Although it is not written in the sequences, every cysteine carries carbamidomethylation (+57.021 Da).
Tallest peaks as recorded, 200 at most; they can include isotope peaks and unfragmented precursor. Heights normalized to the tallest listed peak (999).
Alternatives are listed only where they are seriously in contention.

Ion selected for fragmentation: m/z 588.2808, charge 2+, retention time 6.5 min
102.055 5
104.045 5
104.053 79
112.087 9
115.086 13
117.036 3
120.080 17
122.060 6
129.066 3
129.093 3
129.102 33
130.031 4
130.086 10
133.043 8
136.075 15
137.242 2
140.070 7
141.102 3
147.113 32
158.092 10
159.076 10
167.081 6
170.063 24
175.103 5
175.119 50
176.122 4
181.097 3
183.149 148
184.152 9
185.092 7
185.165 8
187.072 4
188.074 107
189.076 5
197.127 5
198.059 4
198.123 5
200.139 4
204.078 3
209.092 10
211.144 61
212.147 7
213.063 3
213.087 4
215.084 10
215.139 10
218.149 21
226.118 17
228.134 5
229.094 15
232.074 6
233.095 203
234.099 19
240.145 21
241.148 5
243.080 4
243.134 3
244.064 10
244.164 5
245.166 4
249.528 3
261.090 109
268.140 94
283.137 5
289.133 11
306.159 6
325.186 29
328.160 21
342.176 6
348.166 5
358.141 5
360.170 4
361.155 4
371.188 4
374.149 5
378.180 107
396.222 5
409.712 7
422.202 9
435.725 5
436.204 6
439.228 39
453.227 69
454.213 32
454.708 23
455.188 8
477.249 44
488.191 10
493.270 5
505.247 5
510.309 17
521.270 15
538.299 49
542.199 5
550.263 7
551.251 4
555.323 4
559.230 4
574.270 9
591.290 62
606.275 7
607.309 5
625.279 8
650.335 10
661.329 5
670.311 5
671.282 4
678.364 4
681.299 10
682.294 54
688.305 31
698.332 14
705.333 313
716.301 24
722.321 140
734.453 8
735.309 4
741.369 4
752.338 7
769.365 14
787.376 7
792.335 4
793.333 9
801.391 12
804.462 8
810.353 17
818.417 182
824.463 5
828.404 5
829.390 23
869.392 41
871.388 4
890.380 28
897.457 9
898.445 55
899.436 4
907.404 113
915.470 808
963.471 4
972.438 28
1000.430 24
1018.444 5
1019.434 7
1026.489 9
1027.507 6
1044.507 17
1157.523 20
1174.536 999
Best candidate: MEPLNNVCAK
Probability correct: 99%
Modified residues: only the fixed ones | Molecular formula: C48H82N14O16S2 | Explained intensity: 51% | Bond coverage: 9 of 9 | Neutral mass: 1174.547 Da
Identified fragments:
immonium E 102.055
immonium M 104.053
y_1-H2O 129.102
y_1-NH3 130.086
immonium C(cam) 133.043
y_1 147.113
int PL-CO 183.149
int PL-CO isotope 184.152
y_2-H2O 200.139
int CA-CO 204.078
int PL 211.144
int PL isotope 212.147
y_2 218.149
int LN 228.134
int NN 229.094
int CA 232.074
a_2 233.095
a_2 isotope 234.099
b_2-H2O 243.080
b_2 261.090
int PLN 325.186
int NNV 328.160
int LNN 342.176
b_3 358.141
y_3-H2O 360.170
y_3-NH3 361.155
int NVC 374.149
y_3 378.180
y_7++ 409.712
int PLNN 439.228
y_4 477.249
int NNVC 488.191
int PLNNV 538.299
y_5-NH3 574.270
y_5 591.290
b_6-H2O 681.299
y_6-NH3 688.305
int PLNNVC 698.332
y_6 705.333
y_7-NH3 801.391
y_7 818.417
y_8-NH3 898.445
y_8 915.470
y_9 1044.507

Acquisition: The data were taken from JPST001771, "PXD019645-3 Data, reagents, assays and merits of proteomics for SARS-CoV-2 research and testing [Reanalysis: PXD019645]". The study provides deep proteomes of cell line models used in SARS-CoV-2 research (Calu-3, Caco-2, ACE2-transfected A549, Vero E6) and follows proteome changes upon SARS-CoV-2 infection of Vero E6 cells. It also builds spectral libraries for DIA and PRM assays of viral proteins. The sample: material: cells. Digestion protease: trypsin. Instrument of acquisition: Orbitrap Fusion Lumos.